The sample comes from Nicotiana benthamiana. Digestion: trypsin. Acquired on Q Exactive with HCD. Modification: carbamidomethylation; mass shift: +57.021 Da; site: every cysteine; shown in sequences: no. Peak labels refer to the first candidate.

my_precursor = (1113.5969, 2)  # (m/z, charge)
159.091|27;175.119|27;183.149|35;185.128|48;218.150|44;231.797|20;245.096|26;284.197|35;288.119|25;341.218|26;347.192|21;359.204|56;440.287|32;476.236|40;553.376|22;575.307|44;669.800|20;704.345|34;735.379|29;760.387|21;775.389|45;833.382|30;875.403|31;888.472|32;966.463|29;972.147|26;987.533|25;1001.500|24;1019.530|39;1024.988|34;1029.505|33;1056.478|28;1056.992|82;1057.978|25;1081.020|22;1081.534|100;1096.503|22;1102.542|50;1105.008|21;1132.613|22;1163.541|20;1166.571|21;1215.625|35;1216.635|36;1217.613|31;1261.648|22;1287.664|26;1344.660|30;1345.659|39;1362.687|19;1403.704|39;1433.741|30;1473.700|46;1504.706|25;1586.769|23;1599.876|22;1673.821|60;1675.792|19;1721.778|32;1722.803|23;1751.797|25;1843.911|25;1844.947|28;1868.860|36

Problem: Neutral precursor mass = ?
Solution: Result 2225.179 Da; calc: (m/z − 1.00728) × 2.

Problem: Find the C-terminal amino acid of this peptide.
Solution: Lysine [K].

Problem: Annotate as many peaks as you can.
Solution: 185.128 -> b2 | 218.150 -> y2 | 284.197 -> b3 | 341.218 -> INL internal | 440.287 -> b5 | 553.376 -> b6 | 760.387 -> y7 | 875.403 -> y8 | 1102.542 -> y10 | 1215.625 -> y11 | 1344.660 -> y12 | 1345.659 -> y12 M+1 | 1473.700 -> y13 | 1586.769 -> y14 | 1673.821 -> y15 | 1843.911 -> y17

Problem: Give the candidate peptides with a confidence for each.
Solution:
* ALVVGISLEEINLDENDAIAK, confident, 99%
Probably co-isolated: LPM[+15.9949]FGCTDATQVLAEVEEAK [z=2] - 347.192 -> y3 | 476.236 -> y4 | 575.307 -> y5 | 704.345 -> y6 | 888.472 -> y8 | 987.533 -> y9 | 1216.635 -> y11